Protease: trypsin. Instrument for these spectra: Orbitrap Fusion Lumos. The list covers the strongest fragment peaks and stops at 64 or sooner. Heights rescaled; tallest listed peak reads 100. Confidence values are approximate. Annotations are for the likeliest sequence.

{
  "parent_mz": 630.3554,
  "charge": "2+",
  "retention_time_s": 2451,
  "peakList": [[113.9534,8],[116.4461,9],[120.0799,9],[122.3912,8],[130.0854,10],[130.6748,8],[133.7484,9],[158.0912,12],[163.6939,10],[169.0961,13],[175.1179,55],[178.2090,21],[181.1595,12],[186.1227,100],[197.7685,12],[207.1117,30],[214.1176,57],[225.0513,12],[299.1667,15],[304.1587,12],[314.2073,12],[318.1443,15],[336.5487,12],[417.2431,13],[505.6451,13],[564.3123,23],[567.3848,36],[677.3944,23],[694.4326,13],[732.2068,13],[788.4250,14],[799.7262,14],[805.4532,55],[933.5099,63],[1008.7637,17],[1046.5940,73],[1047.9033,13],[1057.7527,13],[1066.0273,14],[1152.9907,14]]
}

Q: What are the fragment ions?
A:
m/z 120.0799: imm F
m/z 158.0912: y1-NH3
m/z 175.1179: y1
m/z 186.1227: a2
m/z 214.1176: b2
m/z 304.1587: y2
m/z 417.2431: y3
m/z 564.3123: y4
m/z 677.3944: y5
m/z 788.4250: y6-NH3
m/z 805.4532: y6
m/z 933.5099: y7
m/z 1046.5940: y8

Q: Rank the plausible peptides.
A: NVLQQLFLER (confidence 0.99)

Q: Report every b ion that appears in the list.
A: b2.